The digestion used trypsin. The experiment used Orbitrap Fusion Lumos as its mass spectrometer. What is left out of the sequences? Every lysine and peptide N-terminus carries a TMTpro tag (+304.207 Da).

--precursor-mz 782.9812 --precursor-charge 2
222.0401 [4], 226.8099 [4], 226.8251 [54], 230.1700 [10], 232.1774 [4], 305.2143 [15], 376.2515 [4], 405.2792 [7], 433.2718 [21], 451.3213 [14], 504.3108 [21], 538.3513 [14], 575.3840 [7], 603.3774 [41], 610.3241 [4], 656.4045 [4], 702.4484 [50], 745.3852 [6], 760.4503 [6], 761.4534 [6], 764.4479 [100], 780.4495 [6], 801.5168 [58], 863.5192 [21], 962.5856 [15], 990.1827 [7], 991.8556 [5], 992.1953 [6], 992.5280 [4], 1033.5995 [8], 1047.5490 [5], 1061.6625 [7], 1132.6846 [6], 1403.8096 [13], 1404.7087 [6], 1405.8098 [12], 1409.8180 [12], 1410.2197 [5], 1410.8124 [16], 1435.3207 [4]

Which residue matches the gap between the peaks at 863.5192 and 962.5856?
Measured gap 99.0664 versus residue mass 99.0684: a match to valine (V).

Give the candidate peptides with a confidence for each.
QAVVVPESK (0.99)

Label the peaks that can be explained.
cleaved tag 305.2143
a1 405.2792
b1 433.2718
y1 451.3213
b2 504.3108
y2 538.3513
a3 575.3840
b3 603.3774
b4 702.4484
y4 764.4479
b5 801.5168
y5 863.5192
y6 962.5856
y7 1061.6625
y8 1132.6846